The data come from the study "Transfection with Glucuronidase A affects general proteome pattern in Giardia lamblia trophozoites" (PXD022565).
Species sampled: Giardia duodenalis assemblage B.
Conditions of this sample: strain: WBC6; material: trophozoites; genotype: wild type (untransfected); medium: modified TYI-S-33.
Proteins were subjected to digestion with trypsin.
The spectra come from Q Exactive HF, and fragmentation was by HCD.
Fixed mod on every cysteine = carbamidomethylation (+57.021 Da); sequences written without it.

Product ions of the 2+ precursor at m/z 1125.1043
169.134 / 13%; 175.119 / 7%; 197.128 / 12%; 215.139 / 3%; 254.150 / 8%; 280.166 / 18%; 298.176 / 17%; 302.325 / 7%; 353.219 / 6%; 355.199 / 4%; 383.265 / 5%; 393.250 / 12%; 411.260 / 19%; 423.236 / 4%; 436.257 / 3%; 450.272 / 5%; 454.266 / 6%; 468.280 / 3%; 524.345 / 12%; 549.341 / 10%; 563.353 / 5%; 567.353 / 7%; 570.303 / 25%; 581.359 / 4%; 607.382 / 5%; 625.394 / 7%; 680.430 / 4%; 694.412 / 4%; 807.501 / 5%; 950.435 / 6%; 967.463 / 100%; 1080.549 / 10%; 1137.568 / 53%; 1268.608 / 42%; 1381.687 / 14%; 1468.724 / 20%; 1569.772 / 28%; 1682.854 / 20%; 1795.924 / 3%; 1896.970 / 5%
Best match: GVPVTIITSLMGIPNADFTFR (confident)
Mods: none | Error: +0.7 ppm | Cleavages seen: 14 of 20 | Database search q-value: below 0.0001 | Protein: Uridine phosphorylase/ UPL-1 (QR46_0968, A0A132NY51) | Location: 75-95 | Measured neutral mass: 2248.194 Da | Order not shown by the fragments: G1-P3, P14-D17, T19-F20
Explained peaks: 169.134 [VP-CO internal], 175.119 [y1], 197.128 [VP internal], 215.139 [TI internal], 254.150 [b3], 280.166 [PVT-H2O internal], 298.176 [PVT internal], 353.219 [b4], 411.260 [PVTI internal], 423.236 [y3], 436.257 [b5-H2O], 454.266 [b5], 524.345 [PVTII internal], 549.341 [b6-H2O], 567.353 [b6], 570.303 [y4], 625.394 [PVTIIT internal], 680.430 [b7], 950.435 [y8-NH3], 967.463 [y8], 1080.549 [y9], 1137.568 [y10], 1268.608 [y11], 1381.687 [y12], 1468.724 [y13], 1569.772 [y14], 1682.854 [y15]